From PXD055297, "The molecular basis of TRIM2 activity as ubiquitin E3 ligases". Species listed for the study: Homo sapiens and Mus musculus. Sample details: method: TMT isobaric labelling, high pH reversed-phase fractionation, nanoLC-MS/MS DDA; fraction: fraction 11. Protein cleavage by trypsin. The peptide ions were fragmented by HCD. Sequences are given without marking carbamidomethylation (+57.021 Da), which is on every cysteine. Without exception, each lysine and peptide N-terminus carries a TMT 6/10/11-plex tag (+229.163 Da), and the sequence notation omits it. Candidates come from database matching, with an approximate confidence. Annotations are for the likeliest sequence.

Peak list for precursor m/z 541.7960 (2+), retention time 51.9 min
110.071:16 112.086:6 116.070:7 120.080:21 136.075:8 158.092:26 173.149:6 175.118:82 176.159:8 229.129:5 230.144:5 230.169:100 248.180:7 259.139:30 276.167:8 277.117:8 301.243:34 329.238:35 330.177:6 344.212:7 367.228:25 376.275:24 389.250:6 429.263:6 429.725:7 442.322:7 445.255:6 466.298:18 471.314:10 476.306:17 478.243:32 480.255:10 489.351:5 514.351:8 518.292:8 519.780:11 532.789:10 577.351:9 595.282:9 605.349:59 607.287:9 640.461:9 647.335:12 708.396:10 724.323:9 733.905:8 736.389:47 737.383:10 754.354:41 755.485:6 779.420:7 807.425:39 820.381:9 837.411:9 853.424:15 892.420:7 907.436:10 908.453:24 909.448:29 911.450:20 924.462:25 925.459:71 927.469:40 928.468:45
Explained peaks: y1 +R 175.118; y2 +T 276.167; y4 +MA 478.243; y5 +E 607.287; y6 +F 754.354; b1 +V 329.238; b2 +F 476.306; b3 +E 605.349; b4 +M 736.389; b5 +A 807.425; y1-NH3 158.092; y2-NH3 259.139; y3-NH3 330.177; a1 301.243; a3 577.351; a4 708.396; precursor-H2O++ 532.789; internal FE 277.117; imm. R-NH3 112.086; imm. F 120.080; intact tag 230.169
Top candidate: VFEMATR - 99%
PTMs: only the fixed ones; Formula: C45[13C]4H80N11[15N]O13S; Precursor error: -1.7 ppm; Cleavages seen: 6 of 6; Cleavage: one end was not made by the enzyme